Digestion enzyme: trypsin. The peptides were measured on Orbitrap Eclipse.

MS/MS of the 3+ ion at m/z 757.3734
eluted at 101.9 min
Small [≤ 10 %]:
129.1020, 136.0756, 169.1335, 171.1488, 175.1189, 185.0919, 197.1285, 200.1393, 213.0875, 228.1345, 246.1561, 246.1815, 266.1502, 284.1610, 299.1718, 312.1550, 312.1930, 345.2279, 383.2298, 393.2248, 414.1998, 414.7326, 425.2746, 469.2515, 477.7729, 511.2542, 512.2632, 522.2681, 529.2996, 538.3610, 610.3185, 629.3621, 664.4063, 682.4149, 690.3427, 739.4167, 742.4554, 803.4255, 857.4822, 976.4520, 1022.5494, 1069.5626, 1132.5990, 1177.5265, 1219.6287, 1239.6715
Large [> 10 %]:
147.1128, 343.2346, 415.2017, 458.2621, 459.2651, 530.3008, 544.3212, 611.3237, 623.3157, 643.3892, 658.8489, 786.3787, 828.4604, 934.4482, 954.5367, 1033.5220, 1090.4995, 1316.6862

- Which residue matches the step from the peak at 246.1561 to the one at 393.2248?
  The observed gap, 147.0687, agrees with the residue mass of phenylalanine (F), 147.0684.

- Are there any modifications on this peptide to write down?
  Yes; oxidation to kynurenine on W15.

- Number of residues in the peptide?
  Length: 21 residues.

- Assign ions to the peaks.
  y1 +R: 175.1189
y2 +A: 246.1561
y3 +F: 393.2248
y4 +E: 522.2681
y5 +T: 623.3157
y6 +Y: 786.3787
y7 +W[Trp->Kynurenin]: 976.4520
y8 +N: 1090.4995
y9 +S: 1177.5265
b3 +TPL: 312.1930
b4 +I: 425.2746
b5 +I: 538.3610
b7 +SG: 682.4149
b11: 1022.5494
b7-H2O: 664.4063
immonium Y: 136.0756

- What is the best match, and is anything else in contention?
  1. TPLIISGPADGASNW[Trp->Kynurenin]YTEFAR (prob. 0.90)

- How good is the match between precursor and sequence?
  The deviation from the calculated m/z of 757.3744 is -1.4 ppm.